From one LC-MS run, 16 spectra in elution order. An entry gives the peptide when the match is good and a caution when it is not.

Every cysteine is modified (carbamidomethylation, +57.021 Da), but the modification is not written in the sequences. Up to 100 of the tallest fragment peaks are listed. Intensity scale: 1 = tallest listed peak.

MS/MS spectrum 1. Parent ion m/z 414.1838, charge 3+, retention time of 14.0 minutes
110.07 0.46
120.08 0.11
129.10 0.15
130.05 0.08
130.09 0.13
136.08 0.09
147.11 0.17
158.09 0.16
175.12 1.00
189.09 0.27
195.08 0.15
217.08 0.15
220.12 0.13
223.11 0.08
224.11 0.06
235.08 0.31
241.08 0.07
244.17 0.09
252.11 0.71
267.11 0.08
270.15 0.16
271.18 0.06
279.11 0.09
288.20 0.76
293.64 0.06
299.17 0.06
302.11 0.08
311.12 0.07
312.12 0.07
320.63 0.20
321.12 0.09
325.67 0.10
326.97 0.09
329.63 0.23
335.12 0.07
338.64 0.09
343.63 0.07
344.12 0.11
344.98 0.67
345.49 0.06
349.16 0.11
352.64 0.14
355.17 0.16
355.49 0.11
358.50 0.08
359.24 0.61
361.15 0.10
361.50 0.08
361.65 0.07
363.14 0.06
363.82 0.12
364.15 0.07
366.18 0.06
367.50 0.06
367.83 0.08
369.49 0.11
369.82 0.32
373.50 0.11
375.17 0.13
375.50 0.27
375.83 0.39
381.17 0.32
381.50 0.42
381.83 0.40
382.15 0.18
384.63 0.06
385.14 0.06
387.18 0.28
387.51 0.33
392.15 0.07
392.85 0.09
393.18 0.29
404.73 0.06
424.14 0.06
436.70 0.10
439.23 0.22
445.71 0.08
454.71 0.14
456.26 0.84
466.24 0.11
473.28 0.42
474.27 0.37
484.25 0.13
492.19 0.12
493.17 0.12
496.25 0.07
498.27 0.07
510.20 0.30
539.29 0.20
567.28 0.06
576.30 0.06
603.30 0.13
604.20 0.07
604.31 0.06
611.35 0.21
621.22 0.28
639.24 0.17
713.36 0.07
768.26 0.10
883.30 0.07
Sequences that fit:
  NHEEE[-18.0106]M[+15.9949]NALR - fair
  NHE[-18.0106]EEM[+15.9949]NALR - speculative
Same sequence; the site is what is uncertain.
Ions assigned for the first candidate:
| m/z | ion |
|---|---|
| 175.12 | y1 |
| 456.26 | y4-NH3 |
| 288.20 | y2 |
| 252.11 | b2 |
| 359.24 | y3 |
| 110.07 | imm(H) |
| 473.28 | y4 |
| 235.08 | b2-NH3 |
| 510.20 | b4 |
| 621.22 | b5 |
| 158.09 | y1-NH3 |
| 603.30 | y5-NH3 |
| 493.17 | b4-NH3 |
| 492.19 | b4-H2O |
| 768.26 | b6 |
| 392.85 | parent-CH4SO+++ |
| 302.11 | b5-H2O++ |
| 311.12 | b5++ |
| 604.20 | b5-NH3 |
| 366.18 | y6++ |
| 299.17 | int. NAL |
| 271.18 | y2-NH3 |
| 224.11 | a2 |
| 363.14 | b3-H2O |
| 384.63 | b6++ |

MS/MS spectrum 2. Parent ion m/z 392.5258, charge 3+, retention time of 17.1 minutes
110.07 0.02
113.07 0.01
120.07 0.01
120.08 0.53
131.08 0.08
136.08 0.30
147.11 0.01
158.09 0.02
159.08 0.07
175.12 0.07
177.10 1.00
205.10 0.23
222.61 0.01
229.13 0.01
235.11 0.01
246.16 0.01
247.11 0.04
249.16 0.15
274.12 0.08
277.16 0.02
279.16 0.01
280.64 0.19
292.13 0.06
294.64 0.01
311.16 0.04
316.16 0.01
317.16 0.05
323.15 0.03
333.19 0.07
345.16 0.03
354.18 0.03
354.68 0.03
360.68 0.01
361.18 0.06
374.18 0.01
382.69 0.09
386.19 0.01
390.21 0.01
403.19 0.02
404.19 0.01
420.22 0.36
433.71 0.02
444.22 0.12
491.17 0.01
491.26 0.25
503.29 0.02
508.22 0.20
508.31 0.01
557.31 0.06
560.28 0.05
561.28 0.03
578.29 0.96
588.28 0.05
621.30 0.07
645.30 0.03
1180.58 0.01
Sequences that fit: not identified

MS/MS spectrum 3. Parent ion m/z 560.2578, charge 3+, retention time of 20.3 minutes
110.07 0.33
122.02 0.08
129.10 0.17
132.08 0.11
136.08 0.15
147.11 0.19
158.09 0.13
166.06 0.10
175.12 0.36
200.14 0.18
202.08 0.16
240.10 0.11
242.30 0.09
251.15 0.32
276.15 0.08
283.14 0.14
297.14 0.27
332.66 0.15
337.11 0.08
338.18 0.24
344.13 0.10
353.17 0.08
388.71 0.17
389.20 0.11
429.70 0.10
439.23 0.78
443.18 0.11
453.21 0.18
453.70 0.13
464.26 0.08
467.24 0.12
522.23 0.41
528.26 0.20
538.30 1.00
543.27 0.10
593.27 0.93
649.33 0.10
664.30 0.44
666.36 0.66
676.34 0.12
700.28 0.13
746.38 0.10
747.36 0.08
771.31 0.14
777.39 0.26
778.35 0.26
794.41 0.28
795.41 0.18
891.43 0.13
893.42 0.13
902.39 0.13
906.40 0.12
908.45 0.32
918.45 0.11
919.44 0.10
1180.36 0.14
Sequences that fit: unidentified

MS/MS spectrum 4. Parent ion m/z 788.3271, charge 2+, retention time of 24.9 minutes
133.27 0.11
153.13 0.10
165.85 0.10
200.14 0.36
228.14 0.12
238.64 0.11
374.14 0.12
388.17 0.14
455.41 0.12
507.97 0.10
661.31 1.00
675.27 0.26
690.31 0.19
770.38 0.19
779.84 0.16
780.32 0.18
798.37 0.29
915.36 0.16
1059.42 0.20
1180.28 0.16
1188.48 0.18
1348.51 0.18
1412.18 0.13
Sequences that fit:
  NLCECTHPTQCR - good
Share of listed intensity explained: 53%
Bond coverage: 5 of 11
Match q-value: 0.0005
Specificity: one end was not made by the enzyme
Ions assigned:
| m/z | ion |
|---|---|
| 661.31 | y5 |
| 200.14 | a2 |
| 798.37 | y6 |
| 1059.42 | y8 |
| 1188.48 | y9 |
| 1348.51 | y10 |
| 388.17 | b3 |
| 228.14 | b2 |

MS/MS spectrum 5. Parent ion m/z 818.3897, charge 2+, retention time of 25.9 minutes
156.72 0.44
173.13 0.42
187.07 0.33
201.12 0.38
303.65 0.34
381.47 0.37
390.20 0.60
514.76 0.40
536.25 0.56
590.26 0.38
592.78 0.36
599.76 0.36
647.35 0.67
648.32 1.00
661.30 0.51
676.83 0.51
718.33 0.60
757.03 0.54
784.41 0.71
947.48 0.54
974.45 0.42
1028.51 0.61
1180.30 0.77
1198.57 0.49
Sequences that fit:
  SLSQDSAYHSGIQSR - good
Share of listed intensity explained: 32%
Bond coverage: 5 of 14
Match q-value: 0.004
Specificity: one end was not made by the enzyme
Ions assigned:
| m/z | ion |
|---|---|
| 784.41 | y7 |
| 647.35 | y6 |
| 718.33 | y13++ |
| 390.20 | y3 |
| 947.48 | y8 |
| 173.13 | a2 |
| 201.12 | b2 |

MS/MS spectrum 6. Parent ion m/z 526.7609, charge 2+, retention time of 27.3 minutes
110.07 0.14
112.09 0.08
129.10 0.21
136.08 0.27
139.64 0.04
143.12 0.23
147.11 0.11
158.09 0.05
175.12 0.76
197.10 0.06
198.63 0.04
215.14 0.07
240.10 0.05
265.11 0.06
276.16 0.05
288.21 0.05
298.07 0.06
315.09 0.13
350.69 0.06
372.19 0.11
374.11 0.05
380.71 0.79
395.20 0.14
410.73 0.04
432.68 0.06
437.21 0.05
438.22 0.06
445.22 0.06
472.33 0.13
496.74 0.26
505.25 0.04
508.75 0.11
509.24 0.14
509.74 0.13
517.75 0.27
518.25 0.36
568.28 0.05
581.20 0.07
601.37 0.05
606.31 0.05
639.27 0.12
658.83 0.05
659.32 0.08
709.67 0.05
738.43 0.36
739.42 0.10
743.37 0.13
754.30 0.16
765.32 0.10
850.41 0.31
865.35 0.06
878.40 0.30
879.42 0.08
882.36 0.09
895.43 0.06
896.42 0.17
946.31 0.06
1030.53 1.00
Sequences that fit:
  YEHELALR and a sodium ion in place of a proton (+21.982 Da), position not fixed by the fragments - good
Ions assigned:
| m/z | ion |
|---|---|
| 175.12 | y1 |
| 518.25 | parent-NH3++ |
| 738.43 | y6 |
| 850.41 | a7 |
| 878.40 | b7 |
| 517.75 | parent-H2O++ |
| 136.08 | imm(Y) |
| 110.07 | imm(H) |
| 315.09 | b2 |
| 472.33 | y4 |
| 765.32 | b6 |
| 112.09 | imm(R-NH3) |
| 581.20 | b4 |
| 445.22 | y7++ |
| 158.09 | y1-NH3 |
| 601.37 | y5 |
| 288.21 | y2 |

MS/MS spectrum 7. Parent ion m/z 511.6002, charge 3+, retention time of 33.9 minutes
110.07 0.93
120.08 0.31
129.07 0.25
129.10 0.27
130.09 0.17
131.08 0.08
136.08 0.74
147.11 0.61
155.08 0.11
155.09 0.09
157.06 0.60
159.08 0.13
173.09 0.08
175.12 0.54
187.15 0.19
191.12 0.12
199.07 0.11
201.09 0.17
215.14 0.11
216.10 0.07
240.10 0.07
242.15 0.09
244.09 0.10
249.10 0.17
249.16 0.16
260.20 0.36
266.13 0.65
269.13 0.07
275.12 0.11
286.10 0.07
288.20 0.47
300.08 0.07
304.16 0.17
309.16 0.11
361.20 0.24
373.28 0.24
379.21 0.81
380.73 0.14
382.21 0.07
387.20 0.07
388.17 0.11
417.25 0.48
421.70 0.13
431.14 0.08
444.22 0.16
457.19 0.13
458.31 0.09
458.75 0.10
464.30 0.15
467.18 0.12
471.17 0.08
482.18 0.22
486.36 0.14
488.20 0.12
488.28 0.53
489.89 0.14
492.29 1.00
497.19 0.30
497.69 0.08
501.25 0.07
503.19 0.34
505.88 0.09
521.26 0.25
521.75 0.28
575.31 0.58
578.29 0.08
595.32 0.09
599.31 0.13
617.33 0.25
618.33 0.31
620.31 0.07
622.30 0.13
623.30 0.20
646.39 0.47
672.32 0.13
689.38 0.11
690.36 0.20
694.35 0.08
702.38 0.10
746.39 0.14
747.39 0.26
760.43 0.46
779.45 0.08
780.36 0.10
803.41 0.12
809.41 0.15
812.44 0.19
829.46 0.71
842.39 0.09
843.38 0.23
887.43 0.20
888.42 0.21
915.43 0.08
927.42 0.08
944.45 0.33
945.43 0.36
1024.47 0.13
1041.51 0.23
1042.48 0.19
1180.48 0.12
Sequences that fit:
  HQILPGNT[-18.0106]DSAEIR - tentative
  HQILPGNTD[-18.0106]SAEIR - speculative
Same sequence; the site is what is uncertain.
Ions assigned for the first candidate:
| m/z | ion |
|---|---|
| 492.29 | b4 |
| 110.07 | imm(H) |
| 379.21 | b3 |
| 266.13 | b2 |
| 575.31 | y5 |
| 175.12 | y1 |
| 488.28 | y4 |
| 417.25 | y3 |
| 288.20 | y2 |
| 944.45 | y9 |
| 521.26 | y10++ |
| 361.20 | b3-H2O |
| 1041.51 | y10 |
| 623.30 | b12++ |
| 887.43 | y8 |
| 249.10 | b2-NH3 |
| 444.22 | y8++ |
| 464.30 | a4 |
| 1024.47 | y10-NH3 |
| 672.32 | y6-H2O |
| 927.42 | y9-NH3 |
| 269.13 | int. PGN |
| 382.21 | int. LPGN |
| 286.10 | int. T[-18.0106]DS |
| 387.20 | y7++ |

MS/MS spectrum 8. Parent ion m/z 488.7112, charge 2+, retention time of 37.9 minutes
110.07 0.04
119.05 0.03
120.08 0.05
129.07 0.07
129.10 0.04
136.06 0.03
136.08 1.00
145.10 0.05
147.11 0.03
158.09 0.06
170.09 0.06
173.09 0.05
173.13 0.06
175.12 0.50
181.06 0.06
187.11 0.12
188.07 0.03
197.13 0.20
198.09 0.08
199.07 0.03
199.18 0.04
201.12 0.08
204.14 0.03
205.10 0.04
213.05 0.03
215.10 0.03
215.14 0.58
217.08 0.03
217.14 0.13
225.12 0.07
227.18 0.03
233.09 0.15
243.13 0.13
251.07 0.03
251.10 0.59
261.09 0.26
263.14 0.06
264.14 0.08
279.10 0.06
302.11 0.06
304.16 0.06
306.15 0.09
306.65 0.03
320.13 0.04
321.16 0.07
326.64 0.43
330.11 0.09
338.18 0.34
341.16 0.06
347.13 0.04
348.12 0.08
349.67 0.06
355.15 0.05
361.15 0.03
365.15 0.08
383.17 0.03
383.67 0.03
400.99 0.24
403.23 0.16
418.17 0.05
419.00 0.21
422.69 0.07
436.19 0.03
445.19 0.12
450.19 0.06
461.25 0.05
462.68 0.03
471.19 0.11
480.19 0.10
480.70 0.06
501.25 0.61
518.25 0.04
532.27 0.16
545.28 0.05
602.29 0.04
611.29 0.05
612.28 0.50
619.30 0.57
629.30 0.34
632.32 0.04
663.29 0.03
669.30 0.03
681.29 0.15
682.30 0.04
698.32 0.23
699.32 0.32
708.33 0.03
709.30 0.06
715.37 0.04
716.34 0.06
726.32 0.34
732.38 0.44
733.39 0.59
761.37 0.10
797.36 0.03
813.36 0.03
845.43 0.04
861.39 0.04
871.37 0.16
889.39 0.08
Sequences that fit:
  DYS[-18.0106]QYYR - fair
  D[-18.0106]YSQYYR - speculative
Same sequence; the site is what is uncertain.
Ions assigned for the first candidate:
| m/z | ion |
|---|---|
| 136.08 | imm(Y) |
| 501.25 | y3 |
| 251.10 | a2 |
| 175.12 | y1 |
| 612.28 | y4-NH3 |
| 338.18 | y2 |
| 629.30 | y4 |
| 261.09 | b2-H2O |
| 698.32 | y5 |
| 681.29 | y5-NH3 |
| 480.19 | parent-NH3++ |
| 330.11 | b3-H2O |
| 348.12 | b3 |
| 321.16 | y2-NH3 |
| 422.69 | y6-NH3++ |
| 158.09 | y1-NH3 |
| 349.67 | y5++ |
| 341.16 | y5-NH3++ |
| 279.10 | b2 |
| 611.29 | y4-H2O |
| 320.13 | a3 |
| 861.39 | y6 |
| 306.65 | y4-NH3++ |
| 361.15 | int. YS[-18.0106]Q |

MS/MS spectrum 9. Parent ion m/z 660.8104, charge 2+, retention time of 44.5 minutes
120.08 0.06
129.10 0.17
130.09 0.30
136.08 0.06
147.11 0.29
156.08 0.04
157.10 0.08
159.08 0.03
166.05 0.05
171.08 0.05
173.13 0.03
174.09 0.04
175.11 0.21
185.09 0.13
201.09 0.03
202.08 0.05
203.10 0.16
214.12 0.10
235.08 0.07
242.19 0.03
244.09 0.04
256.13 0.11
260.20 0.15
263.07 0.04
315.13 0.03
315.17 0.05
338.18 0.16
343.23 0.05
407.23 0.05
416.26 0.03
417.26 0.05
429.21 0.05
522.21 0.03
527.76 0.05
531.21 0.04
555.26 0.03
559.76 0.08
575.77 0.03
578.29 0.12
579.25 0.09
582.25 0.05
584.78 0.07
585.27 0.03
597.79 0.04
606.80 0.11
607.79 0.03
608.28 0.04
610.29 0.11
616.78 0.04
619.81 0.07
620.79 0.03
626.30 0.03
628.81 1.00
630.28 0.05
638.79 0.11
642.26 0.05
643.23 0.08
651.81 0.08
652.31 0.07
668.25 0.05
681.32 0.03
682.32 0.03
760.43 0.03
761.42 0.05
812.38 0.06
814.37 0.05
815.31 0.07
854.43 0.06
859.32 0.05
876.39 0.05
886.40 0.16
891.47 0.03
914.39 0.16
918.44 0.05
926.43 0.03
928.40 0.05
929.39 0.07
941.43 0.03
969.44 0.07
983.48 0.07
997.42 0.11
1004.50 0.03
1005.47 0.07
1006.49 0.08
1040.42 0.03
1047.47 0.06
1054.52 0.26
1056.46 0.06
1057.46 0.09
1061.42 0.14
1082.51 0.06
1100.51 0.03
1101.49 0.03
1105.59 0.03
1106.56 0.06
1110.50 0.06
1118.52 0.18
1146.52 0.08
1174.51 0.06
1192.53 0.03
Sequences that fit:
  TTAENEFVM[+15.9949]LK and a sodium ion in place of a proton (+21.982 Da), position not fixed by the fragments - good
Ions assigned:
| m/z | ion |
|---|---|
| 628.81 | parent-CH4SO++ |
| 130.09 | y1-NH3 |
| 147.11 | y1 |
| 1054.52 | y9-CH4SO |
| 175.11 | a2 |
| 1118.52 | y9 |
| 129.10 | y1-H2O |
| 914.39 | b8 |
| 203.10 | b2 |
| 886.40 | a8 |
| 260.20 | y2 |
| 1061.42 | b9 |
| 185.09 | b2-H2O |
| 578.29 | y10-CH4SO++ |
| 997.42 | b9-CH4SO |
| 610.29 | y10++ |
| 256.13 | b3-H2O |
| 559.76 | y9++ |
| 651.81 | parent-H2O++ |
| 815.31 | b7 |
| 983.48 | y8-CH4SO |
| 1047.47 | y8 |
| 1174.51 | b10 |
| 1110.50 | b10-CH4SO |
| 120.08 | imm(F) |
| 343.23 | y3-CH4SO |
| 407.23 | y3 |
| 668.25 | b6 |
| 527.76 | y9-CH4SO++ |
| 918.44 | y7 |
| 1100.51 | y9-H2O |
| 1101.49 | y9-NH3 |
| 242.19 | y2-H2O |

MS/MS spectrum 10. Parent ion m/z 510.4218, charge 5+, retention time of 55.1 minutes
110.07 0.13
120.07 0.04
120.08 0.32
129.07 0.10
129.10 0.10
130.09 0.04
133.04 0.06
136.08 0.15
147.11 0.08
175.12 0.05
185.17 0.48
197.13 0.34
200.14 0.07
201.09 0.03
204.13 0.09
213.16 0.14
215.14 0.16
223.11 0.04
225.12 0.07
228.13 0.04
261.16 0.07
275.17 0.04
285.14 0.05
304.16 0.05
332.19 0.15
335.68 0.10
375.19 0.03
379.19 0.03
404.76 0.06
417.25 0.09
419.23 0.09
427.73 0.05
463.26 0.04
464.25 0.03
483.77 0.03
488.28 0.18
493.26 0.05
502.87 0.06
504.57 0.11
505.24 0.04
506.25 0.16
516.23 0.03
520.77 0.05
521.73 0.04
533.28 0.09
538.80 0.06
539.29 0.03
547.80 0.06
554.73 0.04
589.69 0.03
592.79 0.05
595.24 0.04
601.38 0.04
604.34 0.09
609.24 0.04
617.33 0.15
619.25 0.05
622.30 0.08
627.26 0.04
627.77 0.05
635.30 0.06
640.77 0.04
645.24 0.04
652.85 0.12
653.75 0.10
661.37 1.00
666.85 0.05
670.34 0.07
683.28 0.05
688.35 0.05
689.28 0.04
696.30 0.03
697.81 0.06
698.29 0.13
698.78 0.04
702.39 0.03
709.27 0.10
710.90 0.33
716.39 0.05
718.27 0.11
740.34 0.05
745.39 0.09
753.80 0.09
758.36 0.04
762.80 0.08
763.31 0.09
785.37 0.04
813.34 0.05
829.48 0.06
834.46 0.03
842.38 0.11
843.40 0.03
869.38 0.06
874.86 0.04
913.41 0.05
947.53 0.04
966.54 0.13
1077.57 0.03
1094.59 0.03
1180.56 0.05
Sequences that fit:
  EIETYHNLLEGGQEDFESSGAGK plus a calcium ion in place of two protons (+37.947 Da), site not determined - tentative
Ions assigned:
| m/z | ion |
|---|---|
| 120.08 | imm(F) |
| 215.14 | a2 |
| 506.25 | y6 |
| 332.19 | y4 |
| 136.08 | imm(Y) |
| 110.07 | imm(H) |
| 718.27 | y14++ |
| 129.10 | y1-H2O |
| 709.27 | y14-H2O++ |
| 419.23 | y5 |
| 204.13 | y2 |
| 147.11 | y1 |
| 225.12 | b2-H2O |
| 697.81 | b12++ |
| 635.30 | y7 |
| 869.38 | b7-H2O |
| 275.17 | y3 |
| 874.86 | b15-H2O++ |
| 640.77 | b10++ |
| 130.09 | y1-NH3 |
| 689.28 | b12-NH3++ |

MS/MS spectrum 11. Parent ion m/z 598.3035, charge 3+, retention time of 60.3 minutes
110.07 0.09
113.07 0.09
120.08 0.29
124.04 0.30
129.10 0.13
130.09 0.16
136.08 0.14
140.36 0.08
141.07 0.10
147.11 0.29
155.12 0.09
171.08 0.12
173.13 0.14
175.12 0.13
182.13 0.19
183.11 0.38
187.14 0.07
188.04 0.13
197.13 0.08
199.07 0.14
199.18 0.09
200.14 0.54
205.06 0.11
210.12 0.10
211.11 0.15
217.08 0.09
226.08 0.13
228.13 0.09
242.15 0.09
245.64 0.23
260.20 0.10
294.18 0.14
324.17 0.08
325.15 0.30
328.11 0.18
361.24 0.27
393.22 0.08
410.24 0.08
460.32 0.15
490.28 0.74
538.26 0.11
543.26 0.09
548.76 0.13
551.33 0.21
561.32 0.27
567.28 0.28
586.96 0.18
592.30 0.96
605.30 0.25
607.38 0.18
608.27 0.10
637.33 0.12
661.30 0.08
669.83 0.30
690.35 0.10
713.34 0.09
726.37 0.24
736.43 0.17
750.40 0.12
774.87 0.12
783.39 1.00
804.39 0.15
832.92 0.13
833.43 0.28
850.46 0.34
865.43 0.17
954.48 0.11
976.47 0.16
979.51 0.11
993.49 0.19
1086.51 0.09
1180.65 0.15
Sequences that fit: unknown

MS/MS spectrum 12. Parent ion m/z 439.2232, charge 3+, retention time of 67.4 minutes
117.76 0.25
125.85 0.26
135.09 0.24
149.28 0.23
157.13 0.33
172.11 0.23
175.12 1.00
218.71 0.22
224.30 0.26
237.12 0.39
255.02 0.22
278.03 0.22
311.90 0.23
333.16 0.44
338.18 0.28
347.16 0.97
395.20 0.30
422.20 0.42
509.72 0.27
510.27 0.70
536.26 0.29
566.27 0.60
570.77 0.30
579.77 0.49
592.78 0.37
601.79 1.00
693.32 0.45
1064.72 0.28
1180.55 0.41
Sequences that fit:
  LALDIEIATYR with a calcium ion in place of two protons (+37.947 Da) (unlocalised) - tentative
  LALDLEIATYR and a calcium ion in place of two protons (+37.947 Da), position not fixed by the fragments - tentative
The I/L forms fit the peaks equally well.
Ions assigned for the first candidate:
| m/z | ion |
|---|---|
| 601.79 | y10++ |
| 175.12 | y1 |
| 510.27 | y4 |
| 566.27 | y9++ |
| 693.32 | b6 |
| 422.20 | y3-NH3 |
| 592.78 | y10-H2O++ |
| 157.13 | a2 |
| 338.18 | y2 |
| 509.72 | y8++ |

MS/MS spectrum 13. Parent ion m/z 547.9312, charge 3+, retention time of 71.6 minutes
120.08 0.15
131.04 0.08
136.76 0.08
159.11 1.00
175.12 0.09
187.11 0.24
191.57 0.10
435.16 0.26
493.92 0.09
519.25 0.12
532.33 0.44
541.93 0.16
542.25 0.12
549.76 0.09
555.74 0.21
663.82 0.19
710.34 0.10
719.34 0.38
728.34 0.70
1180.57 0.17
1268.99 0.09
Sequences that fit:
  SVEEVASEIQPFLR plus a calcium ion in place of two protons (+37.947 Da), site not determined - tentative
Ions assigned:
| m/z | ion |
|---|---|
| 159.11 | a2 |
| 728.34 | y12++ |
| 532.33 | y4 |
| 719.34 | y12-H2O++ |
| 187.11 | b2 |
| 663.82 | y11++ |
| 1180.57 | y10-NH3 |
| 541.93 | parent-H2O+++ |
| 120.08 | imm(F) |
| 542.25 | parent-NH3+++ |
| 175.12 | y1 |
| 549.76 | y9++ |

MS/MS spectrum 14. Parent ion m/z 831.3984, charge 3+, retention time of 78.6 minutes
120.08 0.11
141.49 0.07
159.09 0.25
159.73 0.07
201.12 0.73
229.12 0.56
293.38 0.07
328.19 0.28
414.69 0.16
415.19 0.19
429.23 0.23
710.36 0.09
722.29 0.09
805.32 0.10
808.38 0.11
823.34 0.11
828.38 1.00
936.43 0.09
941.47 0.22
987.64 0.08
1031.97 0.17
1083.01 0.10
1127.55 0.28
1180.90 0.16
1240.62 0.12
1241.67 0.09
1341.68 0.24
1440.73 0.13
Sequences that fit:
  DLVTPSDCYVTLWLPTACSHR with an M+1 precursor - good
Share of listed intensity explained: 77%
Bond coverage: 9 of 20
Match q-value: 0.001
Ions assigned:
| m/z | ion |
|---|---|
| 828.38 | y7 |
| 201.12 | a2 |
| 229.12 | b2 |
| 1127.55 | y9 |
| 328.19 | b3 |
| 159.09 | imm(W) |
| 1341.68 | y11 |
| 429.23 | b4 |
| 941.47 | y8 |
| 415.19 | y7++ iso1 |
| 1031.97 | y17++ |
| 414.69 | y7++ |
| 1440.73 | y12 |
| 1240.62 | y10 |

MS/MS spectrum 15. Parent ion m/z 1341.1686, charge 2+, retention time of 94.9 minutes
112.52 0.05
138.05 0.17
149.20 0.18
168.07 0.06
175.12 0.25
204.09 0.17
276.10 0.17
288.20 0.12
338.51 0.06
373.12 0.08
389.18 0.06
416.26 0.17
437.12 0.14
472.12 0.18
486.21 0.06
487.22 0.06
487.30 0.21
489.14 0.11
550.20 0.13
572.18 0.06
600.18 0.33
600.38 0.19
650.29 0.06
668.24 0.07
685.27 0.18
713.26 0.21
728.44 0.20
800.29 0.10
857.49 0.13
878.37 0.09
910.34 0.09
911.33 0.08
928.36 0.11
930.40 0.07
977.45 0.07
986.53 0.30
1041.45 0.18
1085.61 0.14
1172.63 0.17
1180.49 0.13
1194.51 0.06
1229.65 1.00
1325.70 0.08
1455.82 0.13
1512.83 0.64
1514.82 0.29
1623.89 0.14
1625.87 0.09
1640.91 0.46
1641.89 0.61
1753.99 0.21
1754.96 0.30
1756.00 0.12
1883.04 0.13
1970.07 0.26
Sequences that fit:
  YCM[+15.9949]Q[+0.9840]LSQIQGLIGSVEEQLAQLR - fair
Ions assigned:
| m/z | ion |
|---|---|
| 1229.65 | y11 |
| 1512.83 | y14 |
| 1640.91 | y15 |
| 600.18 | b4 |
| 986.53 | y8 |
| 175.12 | y1 |
| 487.30 | y4 |
| 713.26 | b5 |
| 1753.99 | y16 |
| 728.44 | y6 |
| 600.38 | y5 |
| 1041.45 | b8 |
| 685.27 | a5 |
| 1172.63 | y10 |
| 416.26 | y3 |
| 437.12 | int. CM[+15.9949]Q[+0.9840] |
| 1085.61 | y9 |
| 1623.89 | y15-NH3 |
| 1455.82 | y13 |
| 550.20 | int. CM[+15.9949]Q[+0.9840]L |
| 857.49 | y7 |
| 288.20 | y2 |
| 928.36 | b7 |
| 800.29 | b6 |
| 910.34 | b7-H2O |
| 911.33 | b7-NH3 |
| 1325.70 | y12-NH3 |
| 572.18 | a4 |

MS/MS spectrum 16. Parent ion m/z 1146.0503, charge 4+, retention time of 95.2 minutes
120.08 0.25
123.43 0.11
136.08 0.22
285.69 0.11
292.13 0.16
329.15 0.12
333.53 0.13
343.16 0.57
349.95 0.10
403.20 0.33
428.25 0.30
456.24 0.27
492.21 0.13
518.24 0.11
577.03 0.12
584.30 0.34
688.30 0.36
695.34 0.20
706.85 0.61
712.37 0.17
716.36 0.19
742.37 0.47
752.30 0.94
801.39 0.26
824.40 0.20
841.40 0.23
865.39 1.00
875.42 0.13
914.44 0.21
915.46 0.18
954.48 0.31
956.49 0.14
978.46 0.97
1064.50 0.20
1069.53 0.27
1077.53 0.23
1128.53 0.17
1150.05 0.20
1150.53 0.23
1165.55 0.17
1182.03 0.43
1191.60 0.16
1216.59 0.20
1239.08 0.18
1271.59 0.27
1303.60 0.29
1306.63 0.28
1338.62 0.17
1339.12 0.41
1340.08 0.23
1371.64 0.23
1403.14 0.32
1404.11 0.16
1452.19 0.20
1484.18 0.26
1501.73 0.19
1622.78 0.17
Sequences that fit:
  LDNLQQEIDFLTALYQAELSQMQTQISETNVILSM[+15.9949]DNNR and a potassium ion in place of a proton (+37.956 Da), position not fixed by the fragments - good
Ions assigned:
| m/z | ion |
|---|---|
| 865.39 | y7 |
| 978.46 | y8 |
| 752.30 | y6 |
| 343.16 | b3 |
| 1182.03 | y20++ |
| 1339.12 | y23++ iso1 |
| 688.30 | y6-CH4SO |
| 584.30 | b5 |
| 403.20 | y3 |
| 954.48 | b8 |
| 428.25 | a4 |
| 456.24 | b4 |
| 1069.53 | b9 |
| 801.39 | y7-CH4SO |
| 1484.18 | y25++ |
| 120.08 | imm(F) |
| 841.40 | b7 |
| 1077.53 | y9 |
| 136.08 | imm(Y) |
| 695.34 | b6-NH3 |
| 1216.59 | b10 |
| 1501.73 | b13 |
| 1338.62 | y23++ |
| 712.37 | b6 |
| 1191.60 | y10 |
| 292.13 | int. YQ |
| 492.21 | int. YQAE |
| 329.15 | int. QAE |
| 518.24 | y4 |

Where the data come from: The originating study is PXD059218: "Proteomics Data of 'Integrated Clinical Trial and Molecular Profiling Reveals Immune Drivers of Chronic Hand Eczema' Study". Sample origin: Homo sapiens. This study profiled chronic hand eczema patients and ran a placebo-controlled trial of dupilumab over 16 weeks. Shotgun proteomics was done on lesional skin biopsies at baseline and week 16, and on serum from patients and healthy donors. The sample: material: skin. Protein digestion was performed with trypsin. Instrument used: Orbitrap Exploris 480. Fragmentation used: HCD.